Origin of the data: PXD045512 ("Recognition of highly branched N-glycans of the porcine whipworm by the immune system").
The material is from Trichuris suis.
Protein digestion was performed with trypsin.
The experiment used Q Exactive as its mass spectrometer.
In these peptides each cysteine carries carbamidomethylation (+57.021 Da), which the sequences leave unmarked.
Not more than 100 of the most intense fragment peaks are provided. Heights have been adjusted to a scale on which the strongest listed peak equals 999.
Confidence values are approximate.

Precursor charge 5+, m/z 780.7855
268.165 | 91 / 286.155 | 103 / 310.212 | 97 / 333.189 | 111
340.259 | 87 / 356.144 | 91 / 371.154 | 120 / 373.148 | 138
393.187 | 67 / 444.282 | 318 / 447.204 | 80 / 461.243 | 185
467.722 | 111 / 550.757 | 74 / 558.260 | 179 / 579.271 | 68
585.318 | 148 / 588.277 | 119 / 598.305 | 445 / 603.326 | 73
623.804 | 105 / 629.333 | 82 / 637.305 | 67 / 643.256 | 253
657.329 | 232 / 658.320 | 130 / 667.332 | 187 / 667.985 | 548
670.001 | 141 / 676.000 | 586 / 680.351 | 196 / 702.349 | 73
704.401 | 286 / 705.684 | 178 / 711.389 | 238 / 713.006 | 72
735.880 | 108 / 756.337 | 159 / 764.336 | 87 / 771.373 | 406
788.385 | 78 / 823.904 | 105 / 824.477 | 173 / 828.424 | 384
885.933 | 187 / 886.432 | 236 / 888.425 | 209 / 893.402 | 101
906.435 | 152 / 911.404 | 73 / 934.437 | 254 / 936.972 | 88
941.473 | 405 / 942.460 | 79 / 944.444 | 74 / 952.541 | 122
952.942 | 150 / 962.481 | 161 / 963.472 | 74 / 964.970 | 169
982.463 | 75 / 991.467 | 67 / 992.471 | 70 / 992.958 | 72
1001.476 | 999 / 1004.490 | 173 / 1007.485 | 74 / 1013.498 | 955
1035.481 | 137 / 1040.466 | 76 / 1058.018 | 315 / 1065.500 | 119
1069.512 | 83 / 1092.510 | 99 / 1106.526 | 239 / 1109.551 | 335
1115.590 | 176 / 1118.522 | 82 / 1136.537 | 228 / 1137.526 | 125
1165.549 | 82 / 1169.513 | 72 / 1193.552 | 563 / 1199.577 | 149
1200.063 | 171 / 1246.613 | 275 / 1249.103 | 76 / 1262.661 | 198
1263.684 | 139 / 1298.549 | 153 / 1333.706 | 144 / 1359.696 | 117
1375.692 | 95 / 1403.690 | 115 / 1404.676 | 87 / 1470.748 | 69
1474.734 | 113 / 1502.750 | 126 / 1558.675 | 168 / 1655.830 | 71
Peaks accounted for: int GPI = 268.17, int VW = 286.16, int PIV = 310.21, y3+ = 333.19, int PGTN(+0.98) = 371.15, int WGE = 373.15, y4+ = 461.24, b8++ = 467.72, b5+ = 558.26, b11-H2O++ = 588.28, y5+ = 598.31, a6+ = 629.33, b6+ = 657.33, y18+++ = 676.00, b13++ = 702.35, y6+ = 711.39, y12++ = 735.88, b7+ = 771.37, y7+ = 824.48, y14++ = 828.42, y15++ = 885.93, y15++ isotope = 886.43, a8+ = 906.44, b8+ = 934.44, y8+ = 952.54, y17++ = 964.97, y18-H2O++ = 1004.49, a9+ = 1007.49, y18++ = 1013.50, b9+ = 1035.48, b20++ = 1065.50, y19-NH3++ = 1069.51, y20++ = 1106.53, y9+ = 1115.59, b10-H2O+ = 1118.52, b10+ = 1136.54, b11+ = 1193.55, y21++ = 1199.58, y22++ = 1249.10, y10+ = 1262.66, y11+ = 1333.71, a13+ = 1375.69, b13+ = 1403.69, y12+ = 1470.75, y27-H2O++ = 1474.73, b14+ = 1502.75, y14+ = 1655.83
Ranking:
1. RSGEQVNYTTGPIVWGEPGTN(+0.98)GQHAFYQLIHQGTR (0.98)
Modifications: deamidation on N21
Elemental formula: C172H255N51O54
Precursor error: +3.5 ppm
Intensity explained: 52%
Bond coverage: 24 of 34
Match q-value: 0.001
Protein: Glucose-6-phosphate isomerase (M513_06373, A0A085M671)
Protein's organism: Trichuris suis